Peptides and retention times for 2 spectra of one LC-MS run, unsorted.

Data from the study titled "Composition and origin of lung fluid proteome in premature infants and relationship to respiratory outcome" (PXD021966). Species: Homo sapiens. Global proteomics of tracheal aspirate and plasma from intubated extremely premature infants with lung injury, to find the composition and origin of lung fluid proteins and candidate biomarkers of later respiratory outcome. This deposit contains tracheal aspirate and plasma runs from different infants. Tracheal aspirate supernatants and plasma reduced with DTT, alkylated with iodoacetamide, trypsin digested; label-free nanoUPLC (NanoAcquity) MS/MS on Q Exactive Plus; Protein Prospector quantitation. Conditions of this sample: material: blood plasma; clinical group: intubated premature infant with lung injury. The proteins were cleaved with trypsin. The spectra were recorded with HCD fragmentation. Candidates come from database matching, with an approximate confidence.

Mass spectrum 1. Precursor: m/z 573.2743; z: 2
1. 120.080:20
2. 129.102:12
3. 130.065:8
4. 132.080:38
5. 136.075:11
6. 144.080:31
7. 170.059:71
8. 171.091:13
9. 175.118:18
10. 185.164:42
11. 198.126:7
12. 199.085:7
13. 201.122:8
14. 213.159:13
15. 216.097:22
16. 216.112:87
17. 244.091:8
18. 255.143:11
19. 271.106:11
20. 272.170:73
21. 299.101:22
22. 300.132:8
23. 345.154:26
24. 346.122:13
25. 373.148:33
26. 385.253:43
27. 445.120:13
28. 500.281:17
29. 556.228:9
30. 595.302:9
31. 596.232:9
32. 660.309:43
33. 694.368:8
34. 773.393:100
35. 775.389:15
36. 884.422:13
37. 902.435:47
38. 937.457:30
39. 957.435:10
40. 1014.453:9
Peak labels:
- 175.118: y1 +R
- 272.170: y2 +P
- 385.253: y3 +I
- 500.281: y4 +D
- 660.309: y5 +C(cam)
- 773.393: y6 +L
- 902.435: y7 +E
- 373.148: b2 +(cam)-WE
- 255.143: y2-NH3
- 884.422: y7-H2O
- 216.112: a1
- 345.154: a2
Best match: (cam)-WELC(cam)DIPR (0.90)
Recorded at 68.0 min

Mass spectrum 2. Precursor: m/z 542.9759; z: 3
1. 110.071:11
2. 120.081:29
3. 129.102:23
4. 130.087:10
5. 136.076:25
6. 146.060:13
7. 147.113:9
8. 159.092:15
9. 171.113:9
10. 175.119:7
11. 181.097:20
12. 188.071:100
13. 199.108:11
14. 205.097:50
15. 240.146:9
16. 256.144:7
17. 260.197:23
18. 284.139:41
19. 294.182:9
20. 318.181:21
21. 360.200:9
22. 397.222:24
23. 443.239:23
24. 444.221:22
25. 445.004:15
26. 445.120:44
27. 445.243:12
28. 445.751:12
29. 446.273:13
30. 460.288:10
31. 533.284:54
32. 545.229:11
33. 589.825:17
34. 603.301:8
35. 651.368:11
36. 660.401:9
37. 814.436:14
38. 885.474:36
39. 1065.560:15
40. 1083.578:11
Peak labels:
- 205.097: y1 +W
- 318.181: y2 +L
- 651.368: b5
- 814.436: b6 +Y
- 885.474: b7 +A
- 443.239: b7^2+
- 1083.578: b9 +PT
- 1065.560: b9-H2O
- 533.284: b9-H2O^2+
- 589.825: b10-H2O^2+
- 171.113: int PT-CO
- 181.097: int PT-H2O
- 199.108: int PT
- 445.243: int LYAP
- 110.071: Imm-H
- 120.081: Imm-F
- 136.076: Imm-Y
- 159.092: Imm-W
Best match: RHPFLYAPTILLW (0.99)
Recorded at 108.6 min